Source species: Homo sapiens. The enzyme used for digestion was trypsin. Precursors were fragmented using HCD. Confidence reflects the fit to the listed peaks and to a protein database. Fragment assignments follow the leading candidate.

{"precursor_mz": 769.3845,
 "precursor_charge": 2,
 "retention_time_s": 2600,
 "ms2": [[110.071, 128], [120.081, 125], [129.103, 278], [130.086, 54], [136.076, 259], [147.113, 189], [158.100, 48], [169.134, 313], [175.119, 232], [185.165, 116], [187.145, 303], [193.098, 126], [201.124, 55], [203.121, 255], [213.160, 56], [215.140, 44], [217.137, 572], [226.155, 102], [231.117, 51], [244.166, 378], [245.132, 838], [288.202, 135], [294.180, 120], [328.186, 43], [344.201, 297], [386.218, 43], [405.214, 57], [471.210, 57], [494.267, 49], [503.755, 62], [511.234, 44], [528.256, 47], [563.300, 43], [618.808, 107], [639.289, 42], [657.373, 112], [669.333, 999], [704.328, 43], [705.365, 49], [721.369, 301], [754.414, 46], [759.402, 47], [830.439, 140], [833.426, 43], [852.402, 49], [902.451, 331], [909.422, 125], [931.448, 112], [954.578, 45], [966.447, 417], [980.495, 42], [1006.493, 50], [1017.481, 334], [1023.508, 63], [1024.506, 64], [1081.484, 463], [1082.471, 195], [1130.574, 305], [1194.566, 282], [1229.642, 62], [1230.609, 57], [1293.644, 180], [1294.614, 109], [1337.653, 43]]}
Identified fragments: y1 (175.119), y4 (563.300), y6 (721.369), y7 (852.402), y8 (909.422), y9 (966.447), y10 (1081.484), y11 (1194.566), y12 (1293.644), b2 (245.132), b3 (344.201), y6-CH4SO (657.373), y6-NH3 (704.328), y9-CH4SO (902.451), y10-CH4SO (1017.481), a2 (217.137), internal VLD (328.186)
Peptide call: IMVLDGGMGTM(ox)IQR, probability 0.98
Mods: oxidation on M11; Elemental formula: C63H112N18O20S3; Cleavages seen: 9 of 13; From protein: Methionine synthase (MTR, Q99707); Precursor neutral mass: 1536.754 Da